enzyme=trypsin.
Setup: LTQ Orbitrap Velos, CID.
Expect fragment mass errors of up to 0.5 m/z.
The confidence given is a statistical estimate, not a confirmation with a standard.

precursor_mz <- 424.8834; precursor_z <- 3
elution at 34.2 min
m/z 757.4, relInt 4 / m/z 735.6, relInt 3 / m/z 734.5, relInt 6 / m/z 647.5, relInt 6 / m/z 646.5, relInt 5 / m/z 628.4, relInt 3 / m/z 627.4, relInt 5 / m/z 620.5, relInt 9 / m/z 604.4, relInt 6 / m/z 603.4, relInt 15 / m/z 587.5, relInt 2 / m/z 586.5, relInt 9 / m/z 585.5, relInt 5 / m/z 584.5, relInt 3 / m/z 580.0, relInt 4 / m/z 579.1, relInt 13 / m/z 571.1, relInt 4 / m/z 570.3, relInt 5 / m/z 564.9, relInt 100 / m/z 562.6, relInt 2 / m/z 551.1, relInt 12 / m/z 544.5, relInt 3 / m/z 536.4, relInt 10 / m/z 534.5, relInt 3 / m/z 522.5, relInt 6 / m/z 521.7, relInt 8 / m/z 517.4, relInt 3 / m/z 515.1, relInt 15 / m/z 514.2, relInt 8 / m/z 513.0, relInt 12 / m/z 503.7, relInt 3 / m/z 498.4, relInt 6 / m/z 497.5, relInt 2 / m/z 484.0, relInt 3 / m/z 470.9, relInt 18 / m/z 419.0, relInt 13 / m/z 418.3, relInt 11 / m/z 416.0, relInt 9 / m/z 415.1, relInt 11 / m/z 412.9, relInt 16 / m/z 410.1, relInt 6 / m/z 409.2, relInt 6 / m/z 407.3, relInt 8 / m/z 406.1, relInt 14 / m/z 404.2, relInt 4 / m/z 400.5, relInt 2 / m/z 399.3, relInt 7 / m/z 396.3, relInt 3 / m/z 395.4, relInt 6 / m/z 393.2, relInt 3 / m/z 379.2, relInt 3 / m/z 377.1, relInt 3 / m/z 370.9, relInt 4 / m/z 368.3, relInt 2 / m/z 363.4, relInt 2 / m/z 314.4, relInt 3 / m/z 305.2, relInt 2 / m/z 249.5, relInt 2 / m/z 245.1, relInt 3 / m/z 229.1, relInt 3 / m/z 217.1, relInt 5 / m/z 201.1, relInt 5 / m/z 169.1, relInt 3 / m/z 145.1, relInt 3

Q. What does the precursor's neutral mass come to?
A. 1271.628 Da; that is (m/z − 1.00728) times 3.

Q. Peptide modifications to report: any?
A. No, none.

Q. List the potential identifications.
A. GSGMSILEVSHR [99%]

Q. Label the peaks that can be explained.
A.
  145.1 b2
  399.3 y3
  406.1 y11³⁺
  418.3 y7-H2O²⁺
  470.9 y8²⁺
  536.4 y9²⁺
  564.9 y10²⁺
  627.4 y5

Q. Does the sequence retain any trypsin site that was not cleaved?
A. No missed sites.